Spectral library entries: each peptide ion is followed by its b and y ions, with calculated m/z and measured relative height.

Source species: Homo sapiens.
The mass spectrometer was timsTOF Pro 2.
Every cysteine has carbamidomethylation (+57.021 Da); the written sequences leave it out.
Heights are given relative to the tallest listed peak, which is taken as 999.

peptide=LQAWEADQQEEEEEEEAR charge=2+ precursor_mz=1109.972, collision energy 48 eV
313.187/804 "b3"|504.241/496 "y4"|628.309/999 "b5"|633.284/646 "y5"|762.326/811 "y6"|891.369/608 "y7"|942.432/383 "b8"|1149.454/706 "y9"

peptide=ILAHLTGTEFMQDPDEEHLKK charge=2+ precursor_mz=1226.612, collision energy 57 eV
435.271/999 "b4"|548.355/654 "b5"|649.403/763 "b6"|654.393/82 "y5"|783.436/481 "y6"|995.516/926 "y8"|1083.583/309 "b10"|1110.543/672 "y9"

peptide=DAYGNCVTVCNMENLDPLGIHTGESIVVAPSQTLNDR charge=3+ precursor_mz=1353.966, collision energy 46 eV
780.298/757 "b7"|930.464/635 "y8"|980.414/571 "b9"|1001.501/728 "y9"|1273.664/999 "y24++"|1338.185/492 "y25++"|1399.754/457 "y13"|1528.797/93 "y14"

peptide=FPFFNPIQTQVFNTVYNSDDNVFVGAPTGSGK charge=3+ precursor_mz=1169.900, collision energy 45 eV
291.166/723 "y3"|392.197/344 "b3"|546.288/999 "y6"|617.325/276 "y7"|653.308/564 "b5"|674.347/464 "y8"|750.361/276 "b6"|773.415/431 "y9"|
863.445/234 "b7"|913.931/422 "y18++"|920.484/217 "y10"|991.504/227 "b8"|1133.595/165 "y12"|1319.678/243 "b11"|1363.649/172 "y14"|1564.724/101 "y16"

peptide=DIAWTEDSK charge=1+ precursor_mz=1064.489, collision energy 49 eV
349.172/999 "y3"|579.262/797 "y5"|587.282/696 "b5"|836.378/979 "y7"|949.463/545 "y8"

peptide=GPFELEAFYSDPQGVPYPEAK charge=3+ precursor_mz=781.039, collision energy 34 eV
444.245/530 "y4"|544.277/608 "b5"|600.798/999 "y11++"|644.314/843 "y12++"|673.319/575 "b6"|704.361/463 "y6"|744.356/145 "b7"|803.430/469 "y7"|
860.451/279 "y8"|1054.488/497 "b9"|1085.563/363 "y10"|1256.547/374 "b11"|1538.680/419 "b14"

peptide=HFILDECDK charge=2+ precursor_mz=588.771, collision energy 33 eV
262.140/103 "y2"|285.135/101 "b2"|398.219/471 "b3"|422.170/346 "y3"|511.303/227 "b4"|551.213/569 "y4"|626.330/212 "b5"|666.240/606 "y5"|
755.372/200 "b6"|779.324/655 "y6"|892.408/999 "y7"|915.403/72 "b7"|1030.430/72 "b8"|1039.476/558 "y8"

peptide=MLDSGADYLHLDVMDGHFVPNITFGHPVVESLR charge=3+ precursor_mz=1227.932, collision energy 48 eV
447.191/994 "b4"|734.899/999 "y13++"|783.425/580 "y14++"|799.467/491 "y7"|993.548/619 "y9"|1009.443/725 "b18++"|1058.977/357 "b19++"|1140.616/374 "y10"|
1176.102/524 "y21++"|1216.567/441 "b11"|1221.067/586 "b22++"|1241.664/262 "y11"|1331.594/363 "b12"|1430.662/229 "b13"

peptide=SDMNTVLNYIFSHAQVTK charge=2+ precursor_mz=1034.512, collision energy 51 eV
203.066/359 "b2"|334.107/269 "b3"|347.229/231 "y3"|448.150/200 "b4"|475.287/321 "y4"|546.325/759 "y5"|549.197/771 "b5"|648.266/450 "b6"|
683.383/337 "y6"|761.350/428 "b7"|770.416/537 "y7"|875.393/194 "b8"|917.484/861 "y8"|1030.568/425 "y9"|1038.456/206 "b9"|1151.540/169 "b10"|
1193.631/999 "y10"|1298.609/181 "b11"|1307.674/406 "y11"|1420.758/209 "y12"|1519.827/137 "y13"

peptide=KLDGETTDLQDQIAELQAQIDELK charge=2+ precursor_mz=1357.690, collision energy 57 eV
389.239/891 "y3"|504.266/927 "y4"|745.409/864 "y6"|944.505/909 "y8"|1216.569/999 "b11"|1613.838/90 "y14"

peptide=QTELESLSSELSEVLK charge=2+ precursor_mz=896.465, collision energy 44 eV
230.114/525 "b2"|260.197/673 "y2"|359.156/280 "b3"|359.265/214 "y3"|472.240/805 "b4"|488.308/408 "y4"|575.340/435 "y5"|601.283/805 "b5"|
688.315/214 "b6"|688.424/397 "y6"|801.399/245 "b7"|817.467/443 "y7"|888.431/342 "b8"|904.499/342 "y8"|975.463/319 "b9"|991.531/677 "y9"|
1104.615/999 "y10"|1191.647/190 "y11"|1217.590/183 "b11"|1320.689/159 "y12"|1433.773/124 "y13"|1532.733/148 "b14"